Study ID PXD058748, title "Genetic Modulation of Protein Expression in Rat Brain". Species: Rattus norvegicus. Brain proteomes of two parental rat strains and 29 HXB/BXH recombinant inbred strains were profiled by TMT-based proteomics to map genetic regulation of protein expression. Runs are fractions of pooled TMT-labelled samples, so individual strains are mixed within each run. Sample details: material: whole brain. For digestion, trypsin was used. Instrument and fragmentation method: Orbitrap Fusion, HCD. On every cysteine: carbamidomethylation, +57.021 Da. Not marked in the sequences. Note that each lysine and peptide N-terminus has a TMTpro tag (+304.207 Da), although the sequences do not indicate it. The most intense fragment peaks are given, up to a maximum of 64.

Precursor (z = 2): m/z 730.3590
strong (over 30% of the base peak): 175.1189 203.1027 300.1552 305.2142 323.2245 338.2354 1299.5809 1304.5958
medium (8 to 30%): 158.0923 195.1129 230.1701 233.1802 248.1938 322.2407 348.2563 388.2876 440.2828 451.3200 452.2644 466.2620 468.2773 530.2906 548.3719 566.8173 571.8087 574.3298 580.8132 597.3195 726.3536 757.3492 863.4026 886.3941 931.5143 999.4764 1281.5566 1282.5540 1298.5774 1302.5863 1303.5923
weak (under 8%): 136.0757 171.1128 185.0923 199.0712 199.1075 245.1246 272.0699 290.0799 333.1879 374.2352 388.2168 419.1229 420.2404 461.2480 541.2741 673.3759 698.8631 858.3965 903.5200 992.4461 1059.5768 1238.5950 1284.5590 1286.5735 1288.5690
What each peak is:
| m/z | ion |
|---|---|
| 175.1189 | y1 +R |
| 333.1879 | y3 +AS |
| 461.2480 | y4 +Q |
| 574.3298 | y5 +I |
| 863.4026 | y7 +CE |
| 992.4461 | y8 +E |
| 468.2773 | b1 +Y |
| 597.3195 | b2 +E |
| 757.3492 | b3 +C |
| 886.3941 | b4 +E |
| 999.4764 | b5 +I |
| 158.0923 | y1-NH3 |
| 245.1246 | y2-NH3 |
| 440.2828 | a1 |
| 858.3965 | a4 |
| 419.1229 | ECE internal |
| 136.0757 | immonium Y |
| 305.2142 | intact tag |
Assignment: YECEIQASR (prob. 99%)
Mods: only the fixed ones; Elemental formula: C55[13C]7H99N15[15N]2O21S; Calculated monoisotopic mass: 1458.7098 Da; Precursor error: -4.3 ppm; Intensity explained: 26%; Cleavages seen: 7 of 8; Precursor neutral mass: 1458.703 Da; Residues whose order the peaks leave open: A7-S8